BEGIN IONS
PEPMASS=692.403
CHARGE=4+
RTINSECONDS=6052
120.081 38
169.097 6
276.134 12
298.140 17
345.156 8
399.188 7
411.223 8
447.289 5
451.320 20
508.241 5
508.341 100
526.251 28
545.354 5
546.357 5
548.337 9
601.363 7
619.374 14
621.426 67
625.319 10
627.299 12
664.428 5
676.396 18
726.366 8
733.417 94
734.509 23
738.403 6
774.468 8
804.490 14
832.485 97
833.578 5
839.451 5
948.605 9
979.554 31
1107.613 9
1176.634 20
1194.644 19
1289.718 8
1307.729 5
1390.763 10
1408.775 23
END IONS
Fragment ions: 120.081 is F immonium; 169.097 is int. PA; 276.134 is int. FQ; 298.140 is int. PAE; 399.188 is int. TPAE; 411.223 is int. PAEI; 447.289 is b2; 451.320 is y1; 508.341 is y2; 526.251 is int. PAEID; 548.337 is b3; 601.363 is b4-H2O; 619.374 is b4; 621.426 is y3; 625.319 is int. PAEIDV; 676.396 is b5; 733.417 is b6; 734.509 is y4; 804.490 is a7; 832.485 is b7; 833.578 is y5; 948.605 is y6; 979.554 is b8; 1107.613 is b9; 1176.634 is b10-H2O; 1194.644 is b10; 1289.718 is b11-H2O; 1307.729 is b11; 1390.763 is b12-H2O; 1408.775 is b12
Possible identities:
  [TMTpro]-AATAGGVFQSITPAEIDVIIGK[TMTpro], probability 99%
Mods: a TMTpro tag on the N-terminus and a TMTpro tag on K22; Elemental formula: C113[13C]14H210N26[15N]4O37; Intensity explained: 92%; Cleavages seen: 17 of 21; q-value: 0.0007; Protein match: Profilin-2 (Pfn2, Q9EPC6); Protein positions: 33-54; Taxon: Rattus norvegicus; Neutral mass: 2765.583 Da; Peptide ends: one end was not made by the enzyme; Residues whose order the peaks leave open: A1-A2, P13-I16

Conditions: The sample was prepared from Rattus norvegicus. Digestion enzyme: trypsin. Instrument used: Q Exactive HF.